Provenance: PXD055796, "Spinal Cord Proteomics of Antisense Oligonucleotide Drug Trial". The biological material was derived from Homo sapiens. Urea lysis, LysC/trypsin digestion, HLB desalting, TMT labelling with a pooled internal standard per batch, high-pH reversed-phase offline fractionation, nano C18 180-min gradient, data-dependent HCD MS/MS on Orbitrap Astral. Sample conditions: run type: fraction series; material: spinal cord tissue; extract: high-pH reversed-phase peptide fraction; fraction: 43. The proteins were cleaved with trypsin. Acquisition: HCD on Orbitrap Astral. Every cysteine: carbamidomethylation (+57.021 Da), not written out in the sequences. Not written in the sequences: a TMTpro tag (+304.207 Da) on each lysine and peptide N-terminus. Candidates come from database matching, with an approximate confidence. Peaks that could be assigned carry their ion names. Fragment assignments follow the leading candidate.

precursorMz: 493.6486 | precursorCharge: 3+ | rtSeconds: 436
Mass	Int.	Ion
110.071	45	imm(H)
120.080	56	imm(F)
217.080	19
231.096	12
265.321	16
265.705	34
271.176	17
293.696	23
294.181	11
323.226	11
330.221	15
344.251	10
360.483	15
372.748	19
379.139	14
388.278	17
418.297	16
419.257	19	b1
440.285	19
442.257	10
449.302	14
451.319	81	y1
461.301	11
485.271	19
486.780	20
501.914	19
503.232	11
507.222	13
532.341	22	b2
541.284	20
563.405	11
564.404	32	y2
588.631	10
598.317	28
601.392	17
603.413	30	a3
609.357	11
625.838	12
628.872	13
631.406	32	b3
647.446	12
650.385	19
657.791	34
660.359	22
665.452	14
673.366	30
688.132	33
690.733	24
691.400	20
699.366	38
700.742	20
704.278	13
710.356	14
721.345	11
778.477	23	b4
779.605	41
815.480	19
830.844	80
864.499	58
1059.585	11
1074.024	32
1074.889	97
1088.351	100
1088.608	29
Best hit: NLVFHLK (high, 98%)
Mods: only the fixed ones | Formula: C58[13C]14H117N13[15N]4O15 | Precursor error: -1.8 ppm | Share of listed intensity explained: 21% | Bond coverage: 6 of 6 | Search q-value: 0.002 | Species: Homo sapiens | Neutral mass: 1477.924 Da | Residues the ladder does not order: none